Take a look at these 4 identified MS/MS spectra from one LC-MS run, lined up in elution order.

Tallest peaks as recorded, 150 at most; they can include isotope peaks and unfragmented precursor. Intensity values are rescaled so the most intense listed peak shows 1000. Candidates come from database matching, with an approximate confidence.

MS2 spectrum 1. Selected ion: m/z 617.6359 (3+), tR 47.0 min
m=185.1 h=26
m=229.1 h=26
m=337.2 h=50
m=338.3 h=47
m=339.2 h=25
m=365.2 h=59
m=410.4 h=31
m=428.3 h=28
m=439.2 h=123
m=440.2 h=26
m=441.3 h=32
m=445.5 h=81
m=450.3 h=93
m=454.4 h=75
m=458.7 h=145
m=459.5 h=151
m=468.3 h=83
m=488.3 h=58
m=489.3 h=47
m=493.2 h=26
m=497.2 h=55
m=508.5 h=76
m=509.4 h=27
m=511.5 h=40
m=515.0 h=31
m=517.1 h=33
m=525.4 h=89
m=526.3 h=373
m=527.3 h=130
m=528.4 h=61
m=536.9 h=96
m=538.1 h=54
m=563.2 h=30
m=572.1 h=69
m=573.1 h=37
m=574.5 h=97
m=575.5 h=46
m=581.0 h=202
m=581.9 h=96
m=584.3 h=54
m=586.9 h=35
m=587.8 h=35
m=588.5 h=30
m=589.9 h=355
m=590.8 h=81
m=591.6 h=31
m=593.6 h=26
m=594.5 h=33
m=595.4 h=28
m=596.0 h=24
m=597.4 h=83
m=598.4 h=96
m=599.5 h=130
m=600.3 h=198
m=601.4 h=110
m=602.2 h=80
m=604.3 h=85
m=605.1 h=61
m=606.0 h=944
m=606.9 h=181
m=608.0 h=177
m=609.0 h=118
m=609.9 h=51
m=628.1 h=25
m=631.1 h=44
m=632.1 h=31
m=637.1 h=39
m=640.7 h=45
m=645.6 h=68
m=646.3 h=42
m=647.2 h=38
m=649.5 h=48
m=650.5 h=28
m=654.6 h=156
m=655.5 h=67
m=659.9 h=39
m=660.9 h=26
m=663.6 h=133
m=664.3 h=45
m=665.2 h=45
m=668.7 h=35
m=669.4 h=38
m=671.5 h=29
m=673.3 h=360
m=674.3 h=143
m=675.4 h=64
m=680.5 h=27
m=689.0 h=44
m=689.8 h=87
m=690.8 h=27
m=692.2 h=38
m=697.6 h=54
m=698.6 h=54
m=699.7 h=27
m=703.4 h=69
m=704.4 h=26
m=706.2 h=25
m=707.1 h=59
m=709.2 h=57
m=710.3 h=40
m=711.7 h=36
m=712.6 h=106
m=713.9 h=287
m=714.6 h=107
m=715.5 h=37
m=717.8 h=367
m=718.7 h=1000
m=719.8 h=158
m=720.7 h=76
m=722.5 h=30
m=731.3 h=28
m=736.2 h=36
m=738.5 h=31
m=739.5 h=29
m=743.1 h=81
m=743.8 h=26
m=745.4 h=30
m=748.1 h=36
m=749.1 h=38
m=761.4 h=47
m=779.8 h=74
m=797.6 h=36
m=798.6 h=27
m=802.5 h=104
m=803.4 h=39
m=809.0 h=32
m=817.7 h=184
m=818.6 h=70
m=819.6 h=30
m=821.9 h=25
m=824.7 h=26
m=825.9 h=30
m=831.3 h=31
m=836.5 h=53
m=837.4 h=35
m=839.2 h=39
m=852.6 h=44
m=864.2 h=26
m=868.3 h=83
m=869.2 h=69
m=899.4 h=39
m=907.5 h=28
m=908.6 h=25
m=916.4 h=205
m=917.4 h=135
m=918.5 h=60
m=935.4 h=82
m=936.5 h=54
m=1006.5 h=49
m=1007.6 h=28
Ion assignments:
m/z 439.2: y3
m/z 526.3: y4
m/z 673.3: y5
m/z 802.5: y6
m/z 916.4: y7
m/z 458.7: y7(2+)
m/z 536.9: y9(2+)
m/z 712.6: y12(2+)
m/z 428.3: b4
m/z 836.5: b8
m/z 935.4: b9
m/z 468.3: b9(2+)
m/z 525.4: b10(2+)
m/z 589.9: b11(2+)
m/z 663.6: b12(2+)
m/z 598.4: b6-H2O
m/z 581.0: b11-H2O(2+)
m/z 654.6: b12-H2O(2+)
m/z 440.2: y3 iso1
m/z 527.3: y4 iso1
m/z 674.3: y5 iso1
m/z 803.4: y6 iso1
m/z 837.4: b8 iso1
m/z 917.4: y7 iso1
m/z 936.5: b9 iso1
Shortlist:
#1 EKVASTYGVNEFSTYR (prob. 99%)

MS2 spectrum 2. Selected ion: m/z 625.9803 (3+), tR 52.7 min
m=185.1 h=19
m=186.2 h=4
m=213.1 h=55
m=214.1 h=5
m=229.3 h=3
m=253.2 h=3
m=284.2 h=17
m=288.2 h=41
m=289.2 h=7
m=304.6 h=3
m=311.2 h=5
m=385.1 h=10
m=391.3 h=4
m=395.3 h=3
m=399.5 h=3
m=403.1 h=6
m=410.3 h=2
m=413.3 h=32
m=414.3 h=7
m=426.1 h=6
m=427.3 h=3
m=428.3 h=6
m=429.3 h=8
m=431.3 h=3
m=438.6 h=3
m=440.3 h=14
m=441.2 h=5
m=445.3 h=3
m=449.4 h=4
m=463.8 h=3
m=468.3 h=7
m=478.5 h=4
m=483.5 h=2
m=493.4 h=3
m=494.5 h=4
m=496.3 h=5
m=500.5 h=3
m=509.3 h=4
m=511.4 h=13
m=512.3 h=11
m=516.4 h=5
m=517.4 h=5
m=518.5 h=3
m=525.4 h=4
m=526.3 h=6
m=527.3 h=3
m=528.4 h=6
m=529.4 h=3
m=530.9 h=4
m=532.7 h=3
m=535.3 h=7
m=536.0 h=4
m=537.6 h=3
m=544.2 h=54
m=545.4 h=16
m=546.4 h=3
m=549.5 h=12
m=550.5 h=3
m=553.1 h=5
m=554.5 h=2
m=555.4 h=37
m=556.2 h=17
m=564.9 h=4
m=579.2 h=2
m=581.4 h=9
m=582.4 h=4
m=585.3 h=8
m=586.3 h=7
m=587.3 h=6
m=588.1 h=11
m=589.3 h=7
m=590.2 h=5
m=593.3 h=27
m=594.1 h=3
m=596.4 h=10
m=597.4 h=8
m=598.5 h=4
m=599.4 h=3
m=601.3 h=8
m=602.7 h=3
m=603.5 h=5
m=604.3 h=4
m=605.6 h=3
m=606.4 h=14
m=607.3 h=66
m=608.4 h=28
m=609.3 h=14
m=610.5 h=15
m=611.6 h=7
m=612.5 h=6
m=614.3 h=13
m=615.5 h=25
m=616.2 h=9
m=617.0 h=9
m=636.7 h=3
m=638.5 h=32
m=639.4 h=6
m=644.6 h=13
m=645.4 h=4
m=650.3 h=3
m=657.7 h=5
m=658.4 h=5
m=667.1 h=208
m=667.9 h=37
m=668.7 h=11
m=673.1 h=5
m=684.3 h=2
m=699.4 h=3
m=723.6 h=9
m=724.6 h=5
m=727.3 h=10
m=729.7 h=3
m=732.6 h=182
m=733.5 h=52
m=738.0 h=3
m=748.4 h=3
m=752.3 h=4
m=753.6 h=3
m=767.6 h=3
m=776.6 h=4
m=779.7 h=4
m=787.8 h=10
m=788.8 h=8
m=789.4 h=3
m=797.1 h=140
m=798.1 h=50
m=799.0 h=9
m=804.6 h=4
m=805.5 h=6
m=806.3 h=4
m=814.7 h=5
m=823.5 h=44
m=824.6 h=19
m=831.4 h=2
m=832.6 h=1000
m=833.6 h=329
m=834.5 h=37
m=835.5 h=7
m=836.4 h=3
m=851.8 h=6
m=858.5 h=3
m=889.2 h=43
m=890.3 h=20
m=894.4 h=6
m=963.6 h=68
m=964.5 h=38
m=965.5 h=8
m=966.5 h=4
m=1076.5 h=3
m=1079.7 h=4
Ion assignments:
m/z 638.5: y11(2+)
m/z 667.1: y12(2+)
m/z 732.6: y13(2+)
m/z 797.1: y14(2+)
m/z 832.6: y15(2+)
m/z 555.4: y15(3+)
m/z 889.2: y16(2+)
m/z 213.1: b2
m/z 413.3: b4
m/z 544.2: b5
m/z 823.5: y15-H2O(2+)
m/z 414.3: b4 iso1
m/z 545.4: b5 iso1
Shortlist:
#1 VLAEMGTDYVVIGHSER (prob. 99%)

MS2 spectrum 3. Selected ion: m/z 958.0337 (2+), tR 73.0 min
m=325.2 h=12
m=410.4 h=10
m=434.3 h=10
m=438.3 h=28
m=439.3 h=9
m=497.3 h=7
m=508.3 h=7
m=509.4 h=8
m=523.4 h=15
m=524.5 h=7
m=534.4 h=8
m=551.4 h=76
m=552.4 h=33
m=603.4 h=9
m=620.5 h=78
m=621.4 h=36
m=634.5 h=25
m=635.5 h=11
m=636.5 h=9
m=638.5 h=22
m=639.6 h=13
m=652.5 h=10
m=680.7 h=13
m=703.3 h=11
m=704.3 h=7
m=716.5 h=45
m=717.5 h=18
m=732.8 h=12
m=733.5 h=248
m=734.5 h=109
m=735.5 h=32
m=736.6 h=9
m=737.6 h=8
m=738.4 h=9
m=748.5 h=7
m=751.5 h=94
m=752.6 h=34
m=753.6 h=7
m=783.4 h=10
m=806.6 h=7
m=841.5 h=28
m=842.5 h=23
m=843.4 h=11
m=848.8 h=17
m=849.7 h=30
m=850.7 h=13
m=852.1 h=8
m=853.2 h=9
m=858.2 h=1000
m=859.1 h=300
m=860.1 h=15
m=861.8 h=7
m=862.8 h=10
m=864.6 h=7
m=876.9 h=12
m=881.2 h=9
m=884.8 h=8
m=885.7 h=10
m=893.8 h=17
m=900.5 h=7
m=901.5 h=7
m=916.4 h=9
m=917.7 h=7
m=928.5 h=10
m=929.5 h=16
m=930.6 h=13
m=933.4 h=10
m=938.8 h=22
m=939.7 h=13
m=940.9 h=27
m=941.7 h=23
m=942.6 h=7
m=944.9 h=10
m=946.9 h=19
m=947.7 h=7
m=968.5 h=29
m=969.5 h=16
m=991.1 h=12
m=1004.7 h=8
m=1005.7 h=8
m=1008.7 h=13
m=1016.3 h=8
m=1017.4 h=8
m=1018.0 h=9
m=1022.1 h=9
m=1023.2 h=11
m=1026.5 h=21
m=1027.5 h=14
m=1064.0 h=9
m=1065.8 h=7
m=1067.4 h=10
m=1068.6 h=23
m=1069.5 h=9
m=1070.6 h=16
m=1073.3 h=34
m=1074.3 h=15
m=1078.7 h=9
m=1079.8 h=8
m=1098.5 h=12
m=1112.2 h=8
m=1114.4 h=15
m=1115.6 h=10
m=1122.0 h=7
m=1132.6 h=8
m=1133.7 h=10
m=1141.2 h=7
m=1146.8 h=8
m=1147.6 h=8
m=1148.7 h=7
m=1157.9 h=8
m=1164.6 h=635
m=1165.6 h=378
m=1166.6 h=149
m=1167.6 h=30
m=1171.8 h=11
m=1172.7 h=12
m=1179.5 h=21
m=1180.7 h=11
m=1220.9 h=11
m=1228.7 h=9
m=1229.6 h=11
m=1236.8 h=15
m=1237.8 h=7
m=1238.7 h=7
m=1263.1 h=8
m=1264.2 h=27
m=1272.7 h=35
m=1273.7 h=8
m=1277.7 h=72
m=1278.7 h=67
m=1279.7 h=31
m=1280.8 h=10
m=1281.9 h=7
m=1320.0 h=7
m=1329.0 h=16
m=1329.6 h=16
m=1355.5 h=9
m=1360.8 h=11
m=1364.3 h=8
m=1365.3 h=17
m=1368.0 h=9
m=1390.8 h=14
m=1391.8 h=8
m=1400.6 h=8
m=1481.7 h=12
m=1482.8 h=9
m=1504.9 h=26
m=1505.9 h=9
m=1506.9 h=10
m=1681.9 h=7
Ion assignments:
m/z 968.5: y9
m/z 1164.6: y11
m/z 1277.7: y12
m/z 1504.9: y14
m/z 858.2: y16(2+)
m/z 638.5: b6
m/z 751.5: b7
m/z 1279.7: b12
m/z 620.5: b6-H2O
m/z 733.5: b7-H2O
m/z 752.6: b7 iso1
m/z 969.5: y9 iso1
m/z 1165.6: y11 iso1
m/z 1278.7: y12 iso1
m/z 1280.8: b12 iso1
m/z 1505.9: y14 iso1
Shortlist:
#1 TVPINLIPVGQFSDSISK (prob. 99%)

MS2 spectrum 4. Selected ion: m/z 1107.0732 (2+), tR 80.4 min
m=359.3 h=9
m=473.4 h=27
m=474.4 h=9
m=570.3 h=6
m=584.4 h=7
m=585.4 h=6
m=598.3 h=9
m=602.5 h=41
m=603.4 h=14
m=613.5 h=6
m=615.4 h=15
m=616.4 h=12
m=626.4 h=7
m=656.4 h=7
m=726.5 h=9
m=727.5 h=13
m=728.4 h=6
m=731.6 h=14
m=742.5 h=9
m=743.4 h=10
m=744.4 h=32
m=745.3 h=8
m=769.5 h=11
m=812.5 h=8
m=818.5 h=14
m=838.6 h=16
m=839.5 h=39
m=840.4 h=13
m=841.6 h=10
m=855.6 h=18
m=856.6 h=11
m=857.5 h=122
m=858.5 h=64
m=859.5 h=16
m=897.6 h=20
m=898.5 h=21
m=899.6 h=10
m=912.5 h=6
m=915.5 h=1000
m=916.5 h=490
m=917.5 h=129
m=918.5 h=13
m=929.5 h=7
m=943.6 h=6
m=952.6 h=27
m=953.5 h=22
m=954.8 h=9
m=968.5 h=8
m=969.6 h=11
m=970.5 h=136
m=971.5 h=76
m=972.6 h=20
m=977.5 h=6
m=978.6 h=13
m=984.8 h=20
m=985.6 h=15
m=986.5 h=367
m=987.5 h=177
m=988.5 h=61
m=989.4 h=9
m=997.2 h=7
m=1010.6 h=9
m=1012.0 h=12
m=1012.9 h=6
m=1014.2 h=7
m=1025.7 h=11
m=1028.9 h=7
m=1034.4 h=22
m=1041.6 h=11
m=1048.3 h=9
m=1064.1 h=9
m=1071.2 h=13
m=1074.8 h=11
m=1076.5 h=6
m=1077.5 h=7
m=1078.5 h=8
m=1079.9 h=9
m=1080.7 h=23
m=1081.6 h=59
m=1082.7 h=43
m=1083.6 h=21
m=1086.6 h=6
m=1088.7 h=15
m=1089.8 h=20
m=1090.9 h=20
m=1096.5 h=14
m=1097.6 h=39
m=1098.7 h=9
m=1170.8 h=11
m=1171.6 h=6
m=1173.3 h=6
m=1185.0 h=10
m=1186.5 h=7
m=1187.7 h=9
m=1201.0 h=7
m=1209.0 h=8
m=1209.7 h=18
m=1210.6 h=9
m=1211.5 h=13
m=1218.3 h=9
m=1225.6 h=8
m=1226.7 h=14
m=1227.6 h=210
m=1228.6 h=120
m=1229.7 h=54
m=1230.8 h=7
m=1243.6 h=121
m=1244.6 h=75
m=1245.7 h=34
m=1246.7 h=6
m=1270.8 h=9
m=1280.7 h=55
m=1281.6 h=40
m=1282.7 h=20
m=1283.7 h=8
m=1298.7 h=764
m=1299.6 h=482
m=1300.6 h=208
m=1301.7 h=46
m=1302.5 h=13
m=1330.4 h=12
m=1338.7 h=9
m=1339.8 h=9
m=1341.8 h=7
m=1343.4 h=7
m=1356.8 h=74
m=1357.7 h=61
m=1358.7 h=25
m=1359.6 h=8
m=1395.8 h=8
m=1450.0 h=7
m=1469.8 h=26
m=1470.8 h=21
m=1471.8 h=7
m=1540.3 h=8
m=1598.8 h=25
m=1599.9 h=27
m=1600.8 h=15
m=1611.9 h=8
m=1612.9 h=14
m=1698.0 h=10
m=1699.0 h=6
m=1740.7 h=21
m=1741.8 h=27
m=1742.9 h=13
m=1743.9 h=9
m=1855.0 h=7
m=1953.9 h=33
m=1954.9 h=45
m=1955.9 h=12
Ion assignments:
m/z 473.4: y4
m/z 602.5: y5
m/z 915.5: y8
m/z 986.5: y9
m/z 1243.6: y11
m/z 1356.8: y12
m/z 1469.8: y13
m/z 1598.8: y14
m/z 744.4: b7
m/z 857.5: b8
m/z 970.5: b9
m/z 1227.6: b11
m/z 1298.7: b12
m/z 1740.7: b16
m/z 1953.9: b18
m/z 898.5: y8-NH3
m/z 1097.6: y10-NH3
m/z 839.5: b8-H2O
m/z 952.6: b9-H2O
m/z 1081.6: b10-H2O
m/z 1280.7: b12-H2O
m/z 474.4: y4 iso1
m/z 603.4: y5 iso1
m/z 745.3: b7 iso1
m/z 840.4: b8-H2O iso1
m/z 858.5: b8 iso1
m/z 899.6: y8-NH3 iso1
m/z 916.5: y8 iso1
m/z 971.5: b9 iso1
m/z 987.5: y9 iso1
m/z 1082.7: b10-H2O iso1
m/z 1098.7: y10-NH3 iso1
m/z 1228.6: b11 iso1
m/z 1244.6: y11 iso1
m/z 1299.6: b12 iso1
m/z 1357.7: y12 iso1
m/z 1470.8: y13 iso1
m/z 1599.9: y14 iso1
m/z 1741.8: b16 iso1
m/z 1954.9: b18 iso1
Shortlist:
#1 DATDLVEILEQAPSEENVLK (prob. 90%)

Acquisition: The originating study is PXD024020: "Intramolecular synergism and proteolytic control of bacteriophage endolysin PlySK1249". Species listed for the study: Streptococcus agalactiae FSL S3-026 and Streptococcus dysgalactiae subsp. equisimilis SK1249. Digestion: trypsin. The fragment scans are low resolution (about ±0.5 m/z).